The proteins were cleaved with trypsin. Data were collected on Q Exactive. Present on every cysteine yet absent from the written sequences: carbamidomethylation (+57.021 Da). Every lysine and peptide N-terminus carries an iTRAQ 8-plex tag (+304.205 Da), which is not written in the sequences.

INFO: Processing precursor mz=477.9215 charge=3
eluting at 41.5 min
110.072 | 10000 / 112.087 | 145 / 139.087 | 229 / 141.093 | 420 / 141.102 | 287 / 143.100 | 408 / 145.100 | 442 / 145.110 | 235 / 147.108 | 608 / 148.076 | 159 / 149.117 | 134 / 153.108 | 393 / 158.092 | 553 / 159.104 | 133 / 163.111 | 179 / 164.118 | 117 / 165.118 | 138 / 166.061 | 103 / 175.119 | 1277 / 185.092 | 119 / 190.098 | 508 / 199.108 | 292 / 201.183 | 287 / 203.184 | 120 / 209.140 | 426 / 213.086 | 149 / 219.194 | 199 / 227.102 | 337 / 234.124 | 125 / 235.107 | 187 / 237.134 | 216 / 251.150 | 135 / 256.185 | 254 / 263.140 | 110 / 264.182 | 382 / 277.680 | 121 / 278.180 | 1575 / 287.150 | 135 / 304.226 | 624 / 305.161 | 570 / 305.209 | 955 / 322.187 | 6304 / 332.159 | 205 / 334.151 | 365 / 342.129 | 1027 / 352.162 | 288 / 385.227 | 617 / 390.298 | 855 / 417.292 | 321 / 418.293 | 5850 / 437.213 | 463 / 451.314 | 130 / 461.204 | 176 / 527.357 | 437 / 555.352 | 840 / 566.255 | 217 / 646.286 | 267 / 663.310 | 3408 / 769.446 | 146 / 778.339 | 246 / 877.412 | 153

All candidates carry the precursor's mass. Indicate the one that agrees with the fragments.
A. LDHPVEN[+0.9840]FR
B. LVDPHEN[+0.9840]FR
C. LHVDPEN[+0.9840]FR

Final answer: C, LHVDPEN[+0.9840]FR. Matched b and y ions per candidate: 5 for A, 6 for B and 13 for C.

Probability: 99%
Annotation: 110.07 = immonium H; 112.09 = immonium R-NH3; 158.09 = y1-NH3; 175.12 = y1; 185.09 = int(DP-CO); 199.11 = int(PE-CO); 209.14 = int(HV-CO); 213.09 = int(DP); 227.10 = int(PE); 237.13 = int(HV); 278.18 = b2++; 305.16 = y2-NH3; 305.21 = intact tag; 322.19 = y2; 332.16 = y5++; 342.13 = int(DPE); 352.16 = int(HVD); 385.23 = b4++; 390.30 = a1; 418.29 = b1; 437.21 = y3; 527.36 = a2; 555.35 = b2; 566.26 = y4; 646.29 = y5-NH3; 663.31 = y5; 769.45 = b4; 778.34 = y6; 877.41 = y7